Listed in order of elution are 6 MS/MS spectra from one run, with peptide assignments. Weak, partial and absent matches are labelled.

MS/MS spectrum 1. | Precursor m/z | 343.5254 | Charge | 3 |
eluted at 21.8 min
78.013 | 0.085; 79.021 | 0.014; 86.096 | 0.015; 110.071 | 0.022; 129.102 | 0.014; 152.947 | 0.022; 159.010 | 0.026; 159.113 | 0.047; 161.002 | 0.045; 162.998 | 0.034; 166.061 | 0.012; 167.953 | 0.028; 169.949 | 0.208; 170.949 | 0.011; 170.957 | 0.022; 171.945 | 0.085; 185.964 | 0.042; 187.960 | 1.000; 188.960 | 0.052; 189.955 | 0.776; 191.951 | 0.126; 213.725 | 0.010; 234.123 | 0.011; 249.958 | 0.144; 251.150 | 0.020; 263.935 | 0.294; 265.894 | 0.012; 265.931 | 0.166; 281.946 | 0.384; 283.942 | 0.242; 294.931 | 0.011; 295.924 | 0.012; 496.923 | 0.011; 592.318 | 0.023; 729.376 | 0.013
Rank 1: SVIHPKNPH (possible, 55%); or something else (possible, 45%)
Fragment ions:
| m/z | ion |
|---|---|
| 159.11 | a2 |
| 592.32 | y5 |
| 110.07 | immonium H |
| 86.10 | immonium L/I |
| 729.38 | y6 |

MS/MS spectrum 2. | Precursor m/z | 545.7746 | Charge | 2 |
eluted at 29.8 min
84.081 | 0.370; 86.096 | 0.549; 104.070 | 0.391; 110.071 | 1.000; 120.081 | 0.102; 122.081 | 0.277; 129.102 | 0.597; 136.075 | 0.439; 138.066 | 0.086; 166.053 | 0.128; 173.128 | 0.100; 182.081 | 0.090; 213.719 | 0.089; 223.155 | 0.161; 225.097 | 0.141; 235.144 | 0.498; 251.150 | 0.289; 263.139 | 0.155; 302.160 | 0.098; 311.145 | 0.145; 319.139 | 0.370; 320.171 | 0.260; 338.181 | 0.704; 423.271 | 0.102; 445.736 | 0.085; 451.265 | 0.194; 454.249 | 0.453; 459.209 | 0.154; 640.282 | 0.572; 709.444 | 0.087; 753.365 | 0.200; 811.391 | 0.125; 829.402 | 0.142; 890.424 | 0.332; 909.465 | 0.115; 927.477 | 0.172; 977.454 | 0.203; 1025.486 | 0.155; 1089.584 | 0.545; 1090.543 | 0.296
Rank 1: LSHLPSHHY (confident, 99%)
Chemical formula: C50H71N15O13; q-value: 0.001; Protein's organism: Homo sapiens
Fragment ions:
| m/z | ion |
|---|---|
| 110.07 | immonium H |
| 338.18 | b3 |
| 640.28 | y5 |
| 86.10 | immonium L/I |
| 136.08 | immonium Y |
| 319.14 | y2 |
| 890.42 | y7 |
| 1090.54 | prec |
| 251.15 | int. HL |
| 320.17 | b3-H2O |
| 977.45 | y8 |
| 753.37 | y6 |
| 451.27 | b4 |
| 223.16 | int. HL-CO |
| 459.21 | int. PSHH |
| 225.10 | int. SH |
| 909.47 | b8 |
| 423.27 | a4 |
| 173.13 | a2 |
| 182.08 | y1 |

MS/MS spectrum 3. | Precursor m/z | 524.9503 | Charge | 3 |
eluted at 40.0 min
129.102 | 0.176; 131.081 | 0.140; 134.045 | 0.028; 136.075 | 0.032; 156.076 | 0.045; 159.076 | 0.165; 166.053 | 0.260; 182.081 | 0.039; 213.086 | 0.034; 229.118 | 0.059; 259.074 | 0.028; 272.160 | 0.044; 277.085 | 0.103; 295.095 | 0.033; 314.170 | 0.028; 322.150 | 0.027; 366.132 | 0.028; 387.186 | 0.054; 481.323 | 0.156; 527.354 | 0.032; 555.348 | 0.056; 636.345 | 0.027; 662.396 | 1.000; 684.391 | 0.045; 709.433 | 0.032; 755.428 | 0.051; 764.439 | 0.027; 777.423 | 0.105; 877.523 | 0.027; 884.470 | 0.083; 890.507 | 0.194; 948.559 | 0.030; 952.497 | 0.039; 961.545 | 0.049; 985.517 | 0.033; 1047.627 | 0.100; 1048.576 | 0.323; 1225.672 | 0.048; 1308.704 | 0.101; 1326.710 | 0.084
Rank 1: NAKAVVKTFHETLD (possible, 60%); or something else (possible, 40%)
Fragment ions:
| m/z | ion |
|---|---|
| 1308.70 | b12-H2O |
| 1326.71 | b12 |
| 229.12 | y2-H2O |
| 1225.67 | b11 |
| 134.05 | y1 |

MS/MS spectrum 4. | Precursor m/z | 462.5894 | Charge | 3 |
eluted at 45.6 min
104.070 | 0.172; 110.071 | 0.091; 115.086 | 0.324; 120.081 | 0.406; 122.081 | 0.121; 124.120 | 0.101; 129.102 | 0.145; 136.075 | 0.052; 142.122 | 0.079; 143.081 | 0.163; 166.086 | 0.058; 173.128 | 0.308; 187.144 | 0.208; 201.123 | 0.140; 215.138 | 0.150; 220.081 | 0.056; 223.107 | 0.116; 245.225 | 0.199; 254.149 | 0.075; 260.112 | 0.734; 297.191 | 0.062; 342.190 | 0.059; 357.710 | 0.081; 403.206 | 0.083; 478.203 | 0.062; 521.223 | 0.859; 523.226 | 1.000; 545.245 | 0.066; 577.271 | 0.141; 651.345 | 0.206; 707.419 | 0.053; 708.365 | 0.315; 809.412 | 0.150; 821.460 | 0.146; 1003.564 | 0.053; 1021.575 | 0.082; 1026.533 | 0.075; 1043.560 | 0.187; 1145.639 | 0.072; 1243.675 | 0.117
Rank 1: AATVTGKLVHANFG (probable, 90%)
Chemical formula: C62H100N18O18; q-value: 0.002; Protein's organism: Homo sapiens
Fragment ions:
| m/z | ion |
|---|---|
| 120.08 | immonium F |
| 115.09 | a2 |
| 1043.56 | y10 |
| 143.08 | b2 |
| 1243.68 | y12 |
| 223.11 | y2 |
| 110.07 | immonium H |
| 1026.53 | y10-NH3 |
| 1145.64 | b12-H2O |
| 545.25 | y5 |

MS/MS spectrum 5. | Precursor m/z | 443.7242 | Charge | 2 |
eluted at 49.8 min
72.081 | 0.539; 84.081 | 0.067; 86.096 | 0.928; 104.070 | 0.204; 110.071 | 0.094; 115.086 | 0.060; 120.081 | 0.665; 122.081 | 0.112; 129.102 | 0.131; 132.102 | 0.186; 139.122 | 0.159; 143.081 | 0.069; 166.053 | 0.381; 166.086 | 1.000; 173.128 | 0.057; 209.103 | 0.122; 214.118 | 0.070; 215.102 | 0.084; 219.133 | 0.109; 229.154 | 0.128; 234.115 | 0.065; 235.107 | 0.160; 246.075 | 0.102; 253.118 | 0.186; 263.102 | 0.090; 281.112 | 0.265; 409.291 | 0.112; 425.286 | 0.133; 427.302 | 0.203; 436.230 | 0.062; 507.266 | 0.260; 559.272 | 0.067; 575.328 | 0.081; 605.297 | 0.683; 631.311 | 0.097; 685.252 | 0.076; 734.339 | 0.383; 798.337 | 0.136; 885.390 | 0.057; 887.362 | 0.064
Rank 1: HAAVGAVDF (confident, 99%)
Chemical formula: C40H59N11O12; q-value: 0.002; Protein's organism: Homo sapiens
Fragment ions:
| m/z | ion |
|---|---|
| 166.09 | y1 |
| 120.08 | immonium F |
| 72.08 | immonium V |
| 281.11 | y2 |
| 507.27 | b6 |
| 209.10 | b2 |
| 110.07 | immonium H |
| 263.10 | y2-H2O |
| 436.23 | b5 |

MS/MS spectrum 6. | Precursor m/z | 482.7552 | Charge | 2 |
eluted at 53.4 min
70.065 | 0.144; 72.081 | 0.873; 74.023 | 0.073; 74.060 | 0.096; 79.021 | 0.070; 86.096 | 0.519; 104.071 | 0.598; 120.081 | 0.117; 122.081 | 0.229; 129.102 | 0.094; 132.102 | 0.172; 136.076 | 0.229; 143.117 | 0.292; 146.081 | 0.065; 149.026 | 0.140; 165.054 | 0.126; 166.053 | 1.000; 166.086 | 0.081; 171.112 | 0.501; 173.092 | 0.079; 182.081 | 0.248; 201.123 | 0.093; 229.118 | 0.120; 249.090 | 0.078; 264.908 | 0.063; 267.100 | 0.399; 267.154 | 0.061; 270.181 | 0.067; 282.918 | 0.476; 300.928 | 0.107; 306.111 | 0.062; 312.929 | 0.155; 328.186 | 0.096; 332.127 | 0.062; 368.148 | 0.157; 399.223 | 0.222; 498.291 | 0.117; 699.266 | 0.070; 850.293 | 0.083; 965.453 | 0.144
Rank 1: VAVEVVTTM[+15.9949] (confident, 99%)
Chemical formula: C41H73N9O15S; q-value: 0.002; Protein's organism: Homo sapiens
Fragment ions:
| m/z | ion |
|---|---|
| 166.05 | y1 |
| 72.08 | immonium V |
| 171.11 | b2 |
| 267.10 | y2 |
| 143.12 | a2 |
| 399.22 | b4 |
| 368.15 | y3 |
| 229.12 | int. VE |
| 498.29 | b5 |
| 328.19 | int. VEV |
| 74.06 | immonium T |
| 201.12 | int. VT |
| 249.09 | y2-H2O |
| 270.18 | b3 |

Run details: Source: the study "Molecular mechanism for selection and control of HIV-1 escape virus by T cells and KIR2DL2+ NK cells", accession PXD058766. The study's record names Homo sapiens and Human immunodeficiency virus 1. Conditions of this sample: strain: CD4.221-C*12:02; material: B lymphoblastoid cells; treatment: HIV-1 NL4-3 infection; genotype: virus wild type; time: 3 days post infection; extract: HLA class I peptides (W6/32 immunoprecipitation); fraction: even fraction pool. A protease was not used on the sample before the peptides were measured. Data were collected on Q Exactive HF.